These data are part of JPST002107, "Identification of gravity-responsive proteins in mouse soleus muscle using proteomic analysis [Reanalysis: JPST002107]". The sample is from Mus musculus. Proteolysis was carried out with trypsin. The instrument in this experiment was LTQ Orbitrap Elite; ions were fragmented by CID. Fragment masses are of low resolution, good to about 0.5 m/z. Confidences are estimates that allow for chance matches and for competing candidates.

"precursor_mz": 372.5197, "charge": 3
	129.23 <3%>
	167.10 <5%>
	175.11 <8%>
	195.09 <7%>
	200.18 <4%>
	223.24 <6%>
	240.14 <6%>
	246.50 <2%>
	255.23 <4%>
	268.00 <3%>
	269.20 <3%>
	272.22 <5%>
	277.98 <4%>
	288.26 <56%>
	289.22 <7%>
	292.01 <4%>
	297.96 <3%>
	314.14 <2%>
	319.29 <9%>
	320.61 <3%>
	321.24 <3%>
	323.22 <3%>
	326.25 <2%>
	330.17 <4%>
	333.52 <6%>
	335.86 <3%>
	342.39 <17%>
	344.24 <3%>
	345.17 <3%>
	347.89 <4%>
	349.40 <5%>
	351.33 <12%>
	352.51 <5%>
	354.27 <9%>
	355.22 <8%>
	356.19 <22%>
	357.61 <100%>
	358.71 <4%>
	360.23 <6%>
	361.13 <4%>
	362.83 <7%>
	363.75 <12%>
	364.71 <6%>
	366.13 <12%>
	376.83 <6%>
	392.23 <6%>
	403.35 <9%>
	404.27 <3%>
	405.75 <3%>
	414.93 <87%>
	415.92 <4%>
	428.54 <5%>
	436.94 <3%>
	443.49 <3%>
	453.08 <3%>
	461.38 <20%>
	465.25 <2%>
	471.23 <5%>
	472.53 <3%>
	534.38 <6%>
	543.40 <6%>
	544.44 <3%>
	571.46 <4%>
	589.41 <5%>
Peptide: (+57.02)-HKVC(+57.02)MDLR (low) / H(+57.02)KVC(+57.02)MDLR (very low)
From protein: Troponin I, fast skeletal muscle (Tnni2, P13412)
Residues: 131-138
Taxon: Mus musculus
Fragment assignments for the first candidate: 357.61: b5 2+, 414.93: b6 2+, 288.26: y2, 461.38: y7 2+, 403.35: y3, 175.11: y1, 195.09: b1, 534.38: y4, 167.10: a1, 323.22: b2